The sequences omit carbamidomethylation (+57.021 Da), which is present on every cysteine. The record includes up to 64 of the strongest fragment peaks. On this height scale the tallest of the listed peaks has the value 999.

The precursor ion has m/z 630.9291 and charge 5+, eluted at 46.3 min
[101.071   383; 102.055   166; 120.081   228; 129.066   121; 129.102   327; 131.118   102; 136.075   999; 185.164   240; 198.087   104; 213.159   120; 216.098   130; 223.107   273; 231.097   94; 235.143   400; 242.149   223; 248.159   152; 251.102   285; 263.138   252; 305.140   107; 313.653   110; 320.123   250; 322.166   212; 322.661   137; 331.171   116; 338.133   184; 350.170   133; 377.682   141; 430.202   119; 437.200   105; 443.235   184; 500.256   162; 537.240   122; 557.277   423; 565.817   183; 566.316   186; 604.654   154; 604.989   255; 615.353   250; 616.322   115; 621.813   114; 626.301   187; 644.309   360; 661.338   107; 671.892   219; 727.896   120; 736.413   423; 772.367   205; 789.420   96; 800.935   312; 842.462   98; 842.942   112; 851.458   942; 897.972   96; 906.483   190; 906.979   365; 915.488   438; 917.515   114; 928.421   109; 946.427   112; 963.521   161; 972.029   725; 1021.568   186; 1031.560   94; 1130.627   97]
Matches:
1) GRTQGGSQSSYVLQTEELVVNKQQRETK - 0.99
Molecular formula: C131H220N42O48
Mass error: +0.8 ppm
Backbone bonds with an ion: 20 of 27
Neutral mass: 3149.609 Da
Fragment annotation:
136.075	imm. Y
851.458	y14++
972.029	y16++
915.488	y15++
736.413	y12++
557.277	b6+
235.143	internal-YV-CO
101.071	imm. Q
906.979	y15-NH3++
644.309	b7+
129.102	y1-H2O+
800.935	y13++
251.102	internal-SY
223.107	internal-SY-CO
263.138	internal-YV
320.123	internal-SSY-H2O
615.353	y10++
185.164	internal-VL-CO
242.149	internal-LQ
671.892	y11++
772.367	b8+
906.483	y15-H2O++
626.301	b7-H2O+
1021.568	y17++
566.316	y9++ isotope
443.235	b4+
338.133	internal-SSY
565.817	y9++
102.055	imm. E
500.256	b5+
963.521	y16-NH3++
248.159	y2+
377.682	b8-H2O++
322.661	b7++
350.170	internal-SYV
216.098	internal-SQ
727.896	y12-NH3++
213.159	internal-VL
430.202	b9++
917.515	y7+
842.942	y14-NH3++
946.427	b10+
313.653	b7-H2O++
928.421	b10-H2O+
437.200	internal-SSYV
198.087	internal-SQ-H2O
1130.627	y9+
789.420	y6+
231.097	internal-TE
1031.560	y8+

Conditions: Sample origin: Homo sapiens. Sample details: material: ejaculated spermatozoa. Digest: trypsin. Note that fragmentation was by HCD.